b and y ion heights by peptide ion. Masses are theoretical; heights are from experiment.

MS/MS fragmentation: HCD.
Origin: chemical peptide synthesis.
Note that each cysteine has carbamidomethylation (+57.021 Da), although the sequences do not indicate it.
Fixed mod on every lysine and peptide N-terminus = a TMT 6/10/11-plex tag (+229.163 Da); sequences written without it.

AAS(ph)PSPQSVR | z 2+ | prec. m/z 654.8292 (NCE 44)
175.119 999 y1
274.187 120 y2
301.207 669 b1
361.219 110 y3
372.244 400 b2
586.331 310 y5
770.416 639 y7

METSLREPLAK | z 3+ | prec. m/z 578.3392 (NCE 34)
280.702 20 y3^2
329.228 240 y4^2
361.211 130 b1
376.276 340 y1
393.750 20 y5^2
447.313 549 y2
471.800 40 y6^2
474.263 619 b6^2
490.253 220 b2
528.342 60 y7^2
538.784 589 b7^2
560.397 220 y3
571.858 70 y8^2
587.310 40 b8^2
591.301 110 b3
622.382 420 y9^2
643.852 80 b9^2
657.450 999 y4
678.333 290 b4
679.371 120 b10^2
686.904 230 y10^2
786.492 190 y5
791.417 150 b5

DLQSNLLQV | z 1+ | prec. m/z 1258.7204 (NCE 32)
246.145 20 y2
345.197 330 b1
359.229 10 y3
458.281 290 b2
586.340 529 b3
673.372 300 b4
787.415 959 b5
900.499 999 b6
1013.583 689 b7
1141.641 300 b8

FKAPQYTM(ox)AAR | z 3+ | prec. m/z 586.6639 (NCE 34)
175.119 883 y1
246.156 58 y2
317.193 101 y3
367.752 420 b2^2
377.239 174 b1
403.270 999 b3^2
451.797 58 b4^2
477.229 43 y8^2
515.826 680 b5^2
597.358 376 b6^2
647.882 304 b7^2
691.377 101 y10^2
721.399 116 b8^2
728.340 58 y6
756.918 101 b9^2
792.436 145 b10^2
805.534 72 b3
953.451 87 y8
1381.746 29 y10